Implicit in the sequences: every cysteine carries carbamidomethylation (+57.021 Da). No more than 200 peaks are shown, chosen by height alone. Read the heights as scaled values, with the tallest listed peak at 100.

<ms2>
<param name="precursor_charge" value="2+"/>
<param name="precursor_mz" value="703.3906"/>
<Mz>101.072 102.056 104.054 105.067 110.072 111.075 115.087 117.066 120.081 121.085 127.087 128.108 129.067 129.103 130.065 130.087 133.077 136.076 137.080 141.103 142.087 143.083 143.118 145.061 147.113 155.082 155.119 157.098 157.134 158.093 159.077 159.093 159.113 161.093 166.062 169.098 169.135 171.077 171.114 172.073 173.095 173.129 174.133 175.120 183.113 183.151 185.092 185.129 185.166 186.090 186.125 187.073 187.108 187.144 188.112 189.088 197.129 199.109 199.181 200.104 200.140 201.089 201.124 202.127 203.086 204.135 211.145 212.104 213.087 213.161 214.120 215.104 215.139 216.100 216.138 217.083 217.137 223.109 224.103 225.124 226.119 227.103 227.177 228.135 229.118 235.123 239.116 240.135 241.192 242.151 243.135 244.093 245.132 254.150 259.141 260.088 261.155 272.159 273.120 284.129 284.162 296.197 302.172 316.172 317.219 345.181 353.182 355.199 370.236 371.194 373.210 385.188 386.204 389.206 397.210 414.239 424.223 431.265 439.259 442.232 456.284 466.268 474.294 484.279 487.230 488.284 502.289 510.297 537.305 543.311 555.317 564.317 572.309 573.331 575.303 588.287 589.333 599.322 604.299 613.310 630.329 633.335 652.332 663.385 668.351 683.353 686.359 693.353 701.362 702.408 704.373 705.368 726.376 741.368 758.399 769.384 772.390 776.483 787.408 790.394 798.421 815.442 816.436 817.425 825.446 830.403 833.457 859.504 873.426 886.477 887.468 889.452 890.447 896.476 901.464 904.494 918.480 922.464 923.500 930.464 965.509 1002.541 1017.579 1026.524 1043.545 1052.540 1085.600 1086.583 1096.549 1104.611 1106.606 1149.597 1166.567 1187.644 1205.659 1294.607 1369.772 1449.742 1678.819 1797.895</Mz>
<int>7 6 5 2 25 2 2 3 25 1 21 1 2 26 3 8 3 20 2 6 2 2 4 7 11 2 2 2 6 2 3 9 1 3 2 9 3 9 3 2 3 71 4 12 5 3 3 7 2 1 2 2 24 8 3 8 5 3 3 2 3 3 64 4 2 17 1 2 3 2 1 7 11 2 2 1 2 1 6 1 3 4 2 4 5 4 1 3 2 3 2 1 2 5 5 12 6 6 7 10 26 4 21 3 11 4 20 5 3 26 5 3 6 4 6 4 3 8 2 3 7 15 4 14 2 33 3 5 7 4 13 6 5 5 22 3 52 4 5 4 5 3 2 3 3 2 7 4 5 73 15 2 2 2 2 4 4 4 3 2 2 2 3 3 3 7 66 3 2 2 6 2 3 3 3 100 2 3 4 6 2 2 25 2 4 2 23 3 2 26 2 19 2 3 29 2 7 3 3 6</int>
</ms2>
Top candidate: SLTSLAMLTGNLGK (99%)
Modified residues: none; Molecular formula: C60H108N16O20S; Calculated monoisotopic mass: 1404.7647 Da; Precursor mass error: +1.4 ppm; Backbone bonds with an ion: 11 of 13; Order not shown by the fragments: S1-L2, M7-L8
Marked peaks: 147.113 y1, 204.135 y2, 317.219 y3, 431.265 y4, 488.284 y5, 589.333 y6, 833.457 y8, 904.494 y9, 1017.579 y10, 1104.611 y11, 1205.659 y12, 201.124 b2, 302.172 b3, 389.206 b4, 502.289 b5, 573.331 b6, 129.103 y1-18, 130.087 y1-17, 186.125 y2-18, 187.108 y2-17, 414.239 y4-17, 572.309 y6-17, 815.442 y8-18, 816.436 y8-17, 886.477 y9-18, 887.468 y9-17, 1187.644 y12-18, 183.113 b2-18, 284.162 b3-18, 371.194 b4-18, 484.279 b5-18, 555.317 b6-18, 686.359 b7-18, 173.129 a2, 474.294 a5, 143.118 internal-LG-28, 157.134 internal-LA-28, 159.077 internal-TG, 161.093 internal-TS-28, 171.077 internal-TS-18, 171.114 internal-LG, 172.073 internal-GN, 185.129 internal-LA, 187.144 internal-LT-28, 189.088 internal-TS, 197.129 internal-LT-18, 200.140 internal-NL-28, 203.086 internal-AM, 215.139 internal-LT, 217.137 internal-ML-28, 228.135 internal-NL, 245.132 internal-ML, 254.150 internal-SLA-18, 272.159 internal-SLA, 273.120 internal-TGN, 316.172 internal-LAM, 373.210 internal-TSLA, 386.204 internal-LTGN, 104.054 Imm-M, 174.133 a2 isotope, 188.112 y2-17 isotope, 202.127 b2 isotope

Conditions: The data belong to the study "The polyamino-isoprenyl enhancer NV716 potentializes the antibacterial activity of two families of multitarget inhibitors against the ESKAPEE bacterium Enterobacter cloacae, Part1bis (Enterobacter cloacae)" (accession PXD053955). Species sampled: Enterobacter cloacae. Sample details: strain: ATCC 23355; material: cell lysate; extract: streptavidin enrichment of click-labelled proteins. Protein digestion was performed with trypsin. Spectrometer: Q Exactive Plus. Charge deconvolution was applied to those fragments whose charge was readable.